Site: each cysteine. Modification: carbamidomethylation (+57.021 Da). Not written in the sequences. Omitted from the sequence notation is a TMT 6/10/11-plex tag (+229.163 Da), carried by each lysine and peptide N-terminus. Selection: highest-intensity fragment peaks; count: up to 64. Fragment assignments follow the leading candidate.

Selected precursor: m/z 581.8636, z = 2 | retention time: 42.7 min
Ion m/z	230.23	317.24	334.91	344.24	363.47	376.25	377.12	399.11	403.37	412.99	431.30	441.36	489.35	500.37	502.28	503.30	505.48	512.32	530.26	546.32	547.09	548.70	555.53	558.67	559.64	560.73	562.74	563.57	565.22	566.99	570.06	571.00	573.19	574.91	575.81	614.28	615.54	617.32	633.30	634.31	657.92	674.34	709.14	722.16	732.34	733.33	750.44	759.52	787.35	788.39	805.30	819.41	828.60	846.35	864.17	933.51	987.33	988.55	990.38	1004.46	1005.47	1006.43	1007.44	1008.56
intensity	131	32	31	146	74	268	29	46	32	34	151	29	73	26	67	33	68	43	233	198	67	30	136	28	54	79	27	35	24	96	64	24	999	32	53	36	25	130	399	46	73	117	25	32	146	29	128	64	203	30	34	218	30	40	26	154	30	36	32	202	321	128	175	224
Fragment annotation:
376.25 y1 +K
489.35 y2 +I
546.32 y3 +G
633.30 y4 +S
317.24 y4(2+)
732.34 y5 +V
819.41 y6 +S
344.24 b1 +N
431.30 b2 +S
530.26 b3 +V
617.32 b4 +S
674.34 b5 +G
787.35 b6 +I
512.32 b3-18
502.28 a3
573.19 precursor-18(2+)
377.12 y1 isotope
634.31 y4 isotope
733.33 y5 isotope
788.39 b6 isotope
Assignment: NSVSGIK
Certainty: 0.99
Not ruled out: none found
Modified residues: only the fixed ones
Elemental formula: C45[13C]8H93N11[15N]2O15
Calculated mass: 1161.7123 Da
Error: +0.3 ppm
Source protein: Pogo transposable element with ZNF domain (Pogz, Q8BZH4)
Position in protein: 804-810
Taxon: Mus musculus
Residues whose order the peaks leave open: none

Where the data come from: The sample was taken from Mus musculus. The protease here was trypsin. Fragmentation type: CID. Fragments were measured at unit resolution, so match them within 0.5 m/z.